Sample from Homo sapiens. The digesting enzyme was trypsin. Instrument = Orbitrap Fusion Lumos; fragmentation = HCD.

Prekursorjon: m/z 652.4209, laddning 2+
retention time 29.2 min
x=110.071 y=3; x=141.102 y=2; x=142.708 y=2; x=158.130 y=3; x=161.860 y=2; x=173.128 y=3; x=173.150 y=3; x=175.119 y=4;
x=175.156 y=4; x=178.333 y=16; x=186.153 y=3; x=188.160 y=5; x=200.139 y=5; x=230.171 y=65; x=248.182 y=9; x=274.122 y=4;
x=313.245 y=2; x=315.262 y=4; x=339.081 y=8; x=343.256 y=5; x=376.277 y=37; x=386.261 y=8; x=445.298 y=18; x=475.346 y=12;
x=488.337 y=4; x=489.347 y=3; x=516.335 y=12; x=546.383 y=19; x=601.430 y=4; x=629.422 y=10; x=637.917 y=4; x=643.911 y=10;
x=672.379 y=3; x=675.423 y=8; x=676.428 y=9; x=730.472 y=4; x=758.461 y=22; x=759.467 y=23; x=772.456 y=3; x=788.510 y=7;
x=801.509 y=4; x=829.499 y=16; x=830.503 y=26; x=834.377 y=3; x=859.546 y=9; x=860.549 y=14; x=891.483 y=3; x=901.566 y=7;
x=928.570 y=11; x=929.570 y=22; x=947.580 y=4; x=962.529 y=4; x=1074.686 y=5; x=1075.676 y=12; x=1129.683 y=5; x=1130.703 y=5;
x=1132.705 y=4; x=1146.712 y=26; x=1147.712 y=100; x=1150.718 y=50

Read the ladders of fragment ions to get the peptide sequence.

The precursor, m/z 652.4209 with charge state 2+, has neutral mass 1302.827 Da.

In the y series, reading runs from the C-terminus and begins at water plus a proton (19.018):
y1 376.277: +357.259 = K(+229.16)
y2 475.346: +99.069 = V
y3 546.383: +71.037 = A
y4 675.423: +129.040 = E
y5 788.510: +113.087 = L/I
y6 859.546: +71.036 = A
MH+ minus the last y ion: 444.29 = a mass that would fit K(+229.16) + S

Beginning at a proton (1.007), read the b ions from the N-terminus:
b2 445.298: +444.291 = a mass that would fit K(+229.16) + S
b3 516.335: +71.037 = A
b4 629.422: +113.087 = L/I
b5 758.461: +129.039 = E
b6 829.499: +71.038 = A
b7 928.570: +99.071 = V
Beyond the last b ion, up to the whole peptide (MH+, less water): 357.25 = K(+229.16)

From these steps alone: {444.291}ALEAVK[TMT6plex]. I and L are not distinguished.

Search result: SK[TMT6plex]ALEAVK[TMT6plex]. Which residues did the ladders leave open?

444.291 Da is SK[TMT6plex], whose residues add up to 444.290.
Total: 1302.828 Da calculated, 1302.827 Da from the precursor.

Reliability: very high, 99%
Explained peaks:
* 376.28 = y1
* 475.35 = y2
* 546.38 = y3
* 675.42 = y4
* 788.51 = y5
* 859.55 = y6
* 445.30 = b2
* 516.34 = b3
* 629.42 = b4
* 758.46 = b5
* 829.50 = b6
* 928.57 = b7
* 488.34 = a3
* 730.47 = a5
* 801.51 = a6
* 643.91 = precursor-17(2+)
* 230.17 = whole tag